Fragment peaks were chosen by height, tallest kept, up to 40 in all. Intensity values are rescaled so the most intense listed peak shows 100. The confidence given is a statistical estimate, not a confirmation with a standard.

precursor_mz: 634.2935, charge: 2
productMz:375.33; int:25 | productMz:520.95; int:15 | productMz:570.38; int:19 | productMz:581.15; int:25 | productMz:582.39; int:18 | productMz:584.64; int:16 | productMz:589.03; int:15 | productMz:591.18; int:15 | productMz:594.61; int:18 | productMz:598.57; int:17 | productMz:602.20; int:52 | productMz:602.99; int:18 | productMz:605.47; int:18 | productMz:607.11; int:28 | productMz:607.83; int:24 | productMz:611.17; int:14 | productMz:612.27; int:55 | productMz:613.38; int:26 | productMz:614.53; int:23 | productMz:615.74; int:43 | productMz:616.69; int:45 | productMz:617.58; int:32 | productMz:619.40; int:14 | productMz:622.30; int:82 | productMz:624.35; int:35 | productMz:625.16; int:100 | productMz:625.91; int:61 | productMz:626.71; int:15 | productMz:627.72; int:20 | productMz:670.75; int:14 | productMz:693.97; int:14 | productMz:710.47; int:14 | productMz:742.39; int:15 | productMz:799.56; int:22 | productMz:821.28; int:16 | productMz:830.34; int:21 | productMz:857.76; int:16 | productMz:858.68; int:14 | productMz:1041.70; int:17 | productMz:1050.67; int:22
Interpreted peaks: b3 = 375.33, y8++ = 520.95, prec-H2O++ = 625.16
Shortlist:
* INFM(ox)FHEDAK	0.90
PTMs: oxidation on M4; Chemical formula: C57H82N14O17S; Theoretical neutral mass: 1266.5703 Da; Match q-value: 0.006; Order taken from the database: I1-N2, M4-K10

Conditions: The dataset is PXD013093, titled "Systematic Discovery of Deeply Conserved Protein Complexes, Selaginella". Sample source (organism): Selaginella moellendorffii. The sample: run type: fraction series; material: green tissue; extract: native protein extract, size exclusion chromatography; fraction: SEC fraction 06. Enzymatic digestion was performed using trypsin. Instrument | Orbitrap Fusion Lumos. Fragments were measured at unit resolution, so match them within 0.5 m/z.